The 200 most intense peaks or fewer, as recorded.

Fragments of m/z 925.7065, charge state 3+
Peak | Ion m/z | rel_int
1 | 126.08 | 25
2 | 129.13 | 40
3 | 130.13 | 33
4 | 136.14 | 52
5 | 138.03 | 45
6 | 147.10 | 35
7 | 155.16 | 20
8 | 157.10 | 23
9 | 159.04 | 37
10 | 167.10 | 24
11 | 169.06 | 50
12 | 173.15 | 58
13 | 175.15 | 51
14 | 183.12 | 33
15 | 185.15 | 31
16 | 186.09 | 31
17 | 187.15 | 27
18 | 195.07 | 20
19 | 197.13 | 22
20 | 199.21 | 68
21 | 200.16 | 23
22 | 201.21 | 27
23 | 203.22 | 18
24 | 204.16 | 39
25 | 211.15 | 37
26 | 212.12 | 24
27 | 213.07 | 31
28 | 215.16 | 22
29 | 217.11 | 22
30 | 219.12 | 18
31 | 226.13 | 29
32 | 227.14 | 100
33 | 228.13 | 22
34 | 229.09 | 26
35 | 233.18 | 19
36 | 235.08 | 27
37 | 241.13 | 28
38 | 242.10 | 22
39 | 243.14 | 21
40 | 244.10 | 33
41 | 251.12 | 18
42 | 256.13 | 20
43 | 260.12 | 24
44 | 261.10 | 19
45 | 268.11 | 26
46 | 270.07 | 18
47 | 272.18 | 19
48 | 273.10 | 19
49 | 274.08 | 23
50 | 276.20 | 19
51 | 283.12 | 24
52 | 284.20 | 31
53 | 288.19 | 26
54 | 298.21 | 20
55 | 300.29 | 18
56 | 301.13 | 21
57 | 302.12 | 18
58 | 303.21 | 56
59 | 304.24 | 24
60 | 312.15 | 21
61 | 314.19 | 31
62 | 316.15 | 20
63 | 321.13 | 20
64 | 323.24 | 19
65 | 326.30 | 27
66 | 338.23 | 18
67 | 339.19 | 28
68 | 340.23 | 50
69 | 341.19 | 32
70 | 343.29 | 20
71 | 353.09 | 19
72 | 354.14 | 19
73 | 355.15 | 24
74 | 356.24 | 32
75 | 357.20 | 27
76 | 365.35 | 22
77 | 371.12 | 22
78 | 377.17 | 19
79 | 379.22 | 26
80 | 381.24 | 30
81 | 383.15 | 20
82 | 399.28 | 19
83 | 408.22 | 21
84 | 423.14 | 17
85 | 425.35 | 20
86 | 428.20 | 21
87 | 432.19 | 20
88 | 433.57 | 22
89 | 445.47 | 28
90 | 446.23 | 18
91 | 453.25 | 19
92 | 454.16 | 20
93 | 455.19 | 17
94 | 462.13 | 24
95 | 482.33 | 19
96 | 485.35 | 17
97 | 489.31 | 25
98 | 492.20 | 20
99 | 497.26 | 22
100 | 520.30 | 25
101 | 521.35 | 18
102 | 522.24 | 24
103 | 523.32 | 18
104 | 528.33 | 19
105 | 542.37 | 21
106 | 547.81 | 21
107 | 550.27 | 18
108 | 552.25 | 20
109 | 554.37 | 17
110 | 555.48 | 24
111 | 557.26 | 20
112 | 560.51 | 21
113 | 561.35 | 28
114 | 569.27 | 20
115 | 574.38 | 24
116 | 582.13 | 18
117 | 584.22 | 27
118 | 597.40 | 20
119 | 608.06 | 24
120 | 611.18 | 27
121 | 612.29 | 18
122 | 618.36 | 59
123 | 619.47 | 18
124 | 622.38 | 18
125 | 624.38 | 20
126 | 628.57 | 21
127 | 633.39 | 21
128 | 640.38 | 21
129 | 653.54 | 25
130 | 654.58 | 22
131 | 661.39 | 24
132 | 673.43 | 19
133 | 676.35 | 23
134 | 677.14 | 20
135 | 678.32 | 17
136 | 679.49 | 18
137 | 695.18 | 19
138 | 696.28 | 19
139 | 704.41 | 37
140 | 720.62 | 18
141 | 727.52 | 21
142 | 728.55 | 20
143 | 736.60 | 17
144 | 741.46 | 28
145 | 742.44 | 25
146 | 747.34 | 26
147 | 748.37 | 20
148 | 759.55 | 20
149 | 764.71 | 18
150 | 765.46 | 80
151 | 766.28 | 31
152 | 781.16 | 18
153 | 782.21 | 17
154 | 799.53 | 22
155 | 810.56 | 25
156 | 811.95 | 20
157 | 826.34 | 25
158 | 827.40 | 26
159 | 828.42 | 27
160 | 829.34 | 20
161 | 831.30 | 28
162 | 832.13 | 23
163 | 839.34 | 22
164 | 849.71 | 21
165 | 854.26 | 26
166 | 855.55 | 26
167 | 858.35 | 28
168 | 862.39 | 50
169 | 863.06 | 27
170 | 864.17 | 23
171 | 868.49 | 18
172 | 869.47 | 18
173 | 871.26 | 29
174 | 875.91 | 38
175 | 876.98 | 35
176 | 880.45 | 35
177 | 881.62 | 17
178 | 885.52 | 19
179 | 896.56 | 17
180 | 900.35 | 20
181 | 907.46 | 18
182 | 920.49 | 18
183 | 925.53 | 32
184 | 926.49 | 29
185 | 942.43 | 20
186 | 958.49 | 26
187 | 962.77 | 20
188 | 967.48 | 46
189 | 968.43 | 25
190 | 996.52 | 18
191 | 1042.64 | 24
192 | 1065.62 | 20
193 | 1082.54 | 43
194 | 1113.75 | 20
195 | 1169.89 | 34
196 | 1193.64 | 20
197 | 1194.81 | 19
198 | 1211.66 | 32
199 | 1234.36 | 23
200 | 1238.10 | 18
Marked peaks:
175.15: y1
303.21: y2
432.19: y3
561.35: y4
618.36: y5
765.46: y6
880.45: y7
967.48: y8
1082.54: y9
1211.66: y10
211.15: b2
340.23: b3
453.25: b4
183.12: a2
159.04: immonium W
619.47: y5 13C
766.28: y6 13C
881.62: y7 13C
968.43: y8 13C
Potential peptides:
- LPELNWRS(ph)DEEDEDSDFGEEQR (confident, 99%)
Elemental formula: C112H164N31O50P
Share of listed intensity explained: 14%
Protein: Glycerol-3-phosphate acyltransferase 1, mitochondrial (Gpam, Q61586)
Species: Mus musculus
Precursor neutral mass: 2774.098 Da

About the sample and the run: The material is from Mus musculus. Spectrometer: Orbitrap Fusion Lumos. Fragment tolerance: 0.5 m/z.